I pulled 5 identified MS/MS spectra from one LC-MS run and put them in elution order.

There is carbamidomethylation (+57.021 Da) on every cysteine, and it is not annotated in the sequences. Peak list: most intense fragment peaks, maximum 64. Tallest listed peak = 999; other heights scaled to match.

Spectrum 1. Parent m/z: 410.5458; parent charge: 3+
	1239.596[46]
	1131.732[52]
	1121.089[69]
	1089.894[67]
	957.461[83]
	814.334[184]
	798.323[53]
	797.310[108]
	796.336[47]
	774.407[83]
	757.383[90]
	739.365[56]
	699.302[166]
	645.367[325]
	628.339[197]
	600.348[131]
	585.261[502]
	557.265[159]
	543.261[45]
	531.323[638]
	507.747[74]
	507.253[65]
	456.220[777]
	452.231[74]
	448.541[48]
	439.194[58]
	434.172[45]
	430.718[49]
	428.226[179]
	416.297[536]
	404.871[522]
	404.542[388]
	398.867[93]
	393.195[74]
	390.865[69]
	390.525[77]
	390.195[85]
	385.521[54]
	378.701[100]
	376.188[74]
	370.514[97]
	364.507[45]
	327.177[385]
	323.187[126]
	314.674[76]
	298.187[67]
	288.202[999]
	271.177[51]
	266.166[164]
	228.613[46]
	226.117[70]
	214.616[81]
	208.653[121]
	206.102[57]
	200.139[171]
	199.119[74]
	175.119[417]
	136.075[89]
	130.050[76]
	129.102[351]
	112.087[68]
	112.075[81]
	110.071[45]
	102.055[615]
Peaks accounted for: y1 175.119; y2 288.202; y3 416.297; y3^2 208.653; y4 531.323; y4^2 266.166; y5 645.367; y5^2 323.187; y6 774.407; y7^2 452.231; b1 199.119; b2 327.177; b3 456.220; b3^2 228.613; b4 585.261; b5 699.302; b6 814.334; y2-NH3 271.177; y3-NH3^2 200.139; y5-NH3 628.339; y5-NH3^2 314.674; y6-NH3 757.383; y6-H2O^2 378.701; y8-H2O^2 507.253; y8-NH3^2 507.747; b3-NH3 439.194; b6-NH3 797.310; a3 428.226; a4 557.265; precursor-H2O^3 404.542; precursor-NH3^3 404.871; imm(E) 102.055; imm(R-NH3) 112.087
Candidate: [Acetyl]-RQEENDKLR 0.99

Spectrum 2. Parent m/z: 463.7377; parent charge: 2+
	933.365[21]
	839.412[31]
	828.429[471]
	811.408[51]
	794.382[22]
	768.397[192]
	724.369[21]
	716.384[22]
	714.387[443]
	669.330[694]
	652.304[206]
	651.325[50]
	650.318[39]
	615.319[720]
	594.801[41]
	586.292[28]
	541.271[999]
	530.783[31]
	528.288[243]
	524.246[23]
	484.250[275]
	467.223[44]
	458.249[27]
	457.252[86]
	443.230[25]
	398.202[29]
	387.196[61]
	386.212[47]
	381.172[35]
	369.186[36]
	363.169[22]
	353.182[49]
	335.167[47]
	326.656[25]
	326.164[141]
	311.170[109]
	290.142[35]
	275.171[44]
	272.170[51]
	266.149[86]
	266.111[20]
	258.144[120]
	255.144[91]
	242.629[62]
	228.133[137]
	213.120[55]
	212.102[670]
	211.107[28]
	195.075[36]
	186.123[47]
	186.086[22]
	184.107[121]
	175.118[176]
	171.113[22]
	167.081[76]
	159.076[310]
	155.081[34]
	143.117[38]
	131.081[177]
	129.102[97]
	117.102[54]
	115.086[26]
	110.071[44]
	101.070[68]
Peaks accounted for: y1 175.118; y2 272.170; y3 386.212; y4 457.252; y5 528.288; y6 615.319; y7 714.387; y8 828.429; b2 212.102; b3 311.170; b4 398.202; y2-NH3 255.144; y3-NH3 369.186; y8-NH3 811.408; b2-NH3 195.075; b4-NH3 381.172; a2 184.107; SA-CO internal 131.081; SA internal 159.076; AN internal 186.086; VSA internal 258.144
Candidate: PNVSAANPR via the M+1 peak 0.90

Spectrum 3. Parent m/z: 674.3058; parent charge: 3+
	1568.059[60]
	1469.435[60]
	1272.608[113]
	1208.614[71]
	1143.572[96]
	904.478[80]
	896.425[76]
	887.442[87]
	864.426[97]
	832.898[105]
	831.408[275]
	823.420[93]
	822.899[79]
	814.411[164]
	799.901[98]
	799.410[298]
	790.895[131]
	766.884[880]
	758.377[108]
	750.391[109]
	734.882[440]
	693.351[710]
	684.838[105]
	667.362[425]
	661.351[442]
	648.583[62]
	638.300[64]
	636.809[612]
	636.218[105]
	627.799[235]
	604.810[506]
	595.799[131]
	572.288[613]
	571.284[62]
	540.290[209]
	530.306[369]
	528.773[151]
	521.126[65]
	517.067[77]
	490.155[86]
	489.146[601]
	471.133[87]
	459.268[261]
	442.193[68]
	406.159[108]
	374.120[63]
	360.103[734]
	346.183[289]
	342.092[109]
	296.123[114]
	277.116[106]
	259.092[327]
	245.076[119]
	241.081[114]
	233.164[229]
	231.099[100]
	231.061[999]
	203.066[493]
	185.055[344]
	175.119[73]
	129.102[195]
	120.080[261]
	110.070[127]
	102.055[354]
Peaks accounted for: y1 175.119; y3 346.183; y4 459.268; y5 530.306; y6 667.362; y9^2 528.773; y10 1143.572; y10^2 572.288; y11 1272.608; y11^2 636.809; y12^2 693.351; y13^2 766.884; y14^2 831.408; b2 231.061; b3 360.103; b4 489.146; b5 636.218; y10-CH4SO^2 540.290; y11-CH4SO 1208.614; y11-CH4SO^2 604.810; y11-H2O^2 627.799; y12-CH4SO^2 661.351; y12-NH3^2 684.838; y13-CH4SO^2 734.882; y13-NH3^2 758.377; y14-CH4SO^2 799.410; y14-NH3^2 822.899; b3-H2O 342.092; b4-H2O 471.133; a2 203.066; EE-CO internal 231.099; EE-H2O internal 241.081; DE internal 245.076; EE internal 259.092; EF internal 277.116; DEE internal 374.120; EEF internal 406.159; imm(E) 102.055; imm(H) 110.070; imm(F) 120.080
Candidate: DDEEFIESNKM[Oxidation]HAINGR 0.99

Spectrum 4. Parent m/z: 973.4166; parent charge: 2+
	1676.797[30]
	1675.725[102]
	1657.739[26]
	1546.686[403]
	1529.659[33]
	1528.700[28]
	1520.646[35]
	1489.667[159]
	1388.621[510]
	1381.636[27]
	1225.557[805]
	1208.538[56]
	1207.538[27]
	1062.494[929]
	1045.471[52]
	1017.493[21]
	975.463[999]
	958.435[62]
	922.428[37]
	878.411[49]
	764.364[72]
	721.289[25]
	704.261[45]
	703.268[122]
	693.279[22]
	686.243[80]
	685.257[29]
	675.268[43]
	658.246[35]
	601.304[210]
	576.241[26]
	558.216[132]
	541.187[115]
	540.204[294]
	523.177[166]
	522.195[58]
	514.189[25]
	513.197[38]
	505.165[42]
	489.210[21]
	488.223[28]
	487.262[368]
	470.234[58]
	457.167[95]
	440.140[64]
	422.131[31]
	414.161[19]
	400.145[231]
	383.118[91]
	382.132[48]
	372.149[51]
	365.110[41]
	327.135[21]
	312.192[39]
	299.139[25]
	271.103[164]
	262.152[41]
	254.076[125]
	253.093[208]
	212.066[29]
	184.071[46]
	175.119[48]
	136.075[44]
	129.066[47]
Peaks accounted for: y1 175.119; y2 262.152; y4 487.262; y5 601.304; y6 764.364; y7 878.411; y8 975.463; y9 1062.494; y10 1225.557; y11 1388.621; y12 1489.667; y13 1546.686; y14 1675.725; b2 271.103; b3 400.145; b4 457.167; b5 558.216; y4-NH3 470.234; y8-NH3 958.435; y9-NH3 1045.471; y10-H2O 1207.538; y10-NH3 1208.538; y13-NH3 1529.659; b2-H2O 253.093; b2-NH3 254.076; b3-H2O 382.132; b3-NH3 383.118; b4-NH3 440.140; b5-H2O 540.204; b5-NH3 541.187; b6-H2O 703.268; a1 129.066; a3 372.149; YY-CO internal 299.139; YY internal 327.135; PNYN internal 489.210; imm(Y) 136.075
Candidate: [Acetyl]-NNEGTYYSPNYNPQSR 0.99

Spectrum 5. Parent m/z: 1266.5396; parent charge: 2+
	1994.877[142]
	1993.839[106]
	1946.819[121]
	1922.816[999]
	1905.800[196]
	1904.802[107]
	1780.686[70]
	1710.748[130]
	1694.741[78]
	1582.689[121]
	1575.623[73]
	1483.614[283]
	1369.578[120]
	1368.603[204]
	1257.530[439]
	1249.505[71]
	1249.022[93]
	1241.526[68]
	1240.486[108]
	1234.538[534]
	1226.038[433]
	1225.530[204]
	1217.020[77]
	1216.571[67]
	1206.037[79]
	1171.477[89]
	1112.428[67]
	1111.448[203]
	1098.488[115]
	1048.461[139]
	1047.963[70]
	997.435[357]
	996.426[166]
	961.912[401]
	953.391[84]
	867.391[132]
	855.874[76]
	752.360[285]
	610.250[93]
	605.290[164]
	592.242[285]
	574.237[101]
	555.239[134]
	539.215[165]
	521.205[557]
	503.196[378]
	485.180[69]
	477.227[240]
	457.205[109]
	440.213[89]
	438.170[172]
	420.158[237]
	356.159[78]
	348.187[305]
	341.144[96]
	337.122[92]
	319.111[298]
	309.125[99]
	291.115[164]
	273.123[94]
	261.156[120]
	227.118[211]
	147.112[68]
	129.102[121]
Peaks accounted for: y1 147.112; y2 261.156; y3 348.187; y4 477.227; y5 605.290; y6 752.360; y7 867.391; y8 996.426; y9 1111.448; y10 1240.486; y11 1368.603; y12 1483.614; y13 1582.689; y14 1710.748; y14^2 855.874; y16 1922.816; y16^2 961.912; y17 1993.839; y17^2 997.435; y18^2 1047.963; y19^2 1098.488; b2 337.122; b3 438.170; b4 539.215; b5 610.250; b15 1780.686; y1-H2O 129.102; y16-H2O 1904.802; y16-NH3 1905.800; y16-NH3^2 953.391; b2-CH4SO 273.123; b2-H2O 319.111; b3-H2O 420.158; b4-H2O 521.205; b5-H2O 592.242; a2 309.125; precursor-CH4SO^2 1234.538; precursor-H2O^2 1257.530; PDQ internal 341.144; PDQV internal 440.213; PDQVD internal 555.239; y18^2 isotope 1048.461
Candidate: [Acetyl]-M[Oxidation]FTTAPDQVDKEDEDFQESNK 0.99

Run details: Sample: Homo sapiens. The sample was digested using trypsin. Tandem mass spectra were obtained by HCD.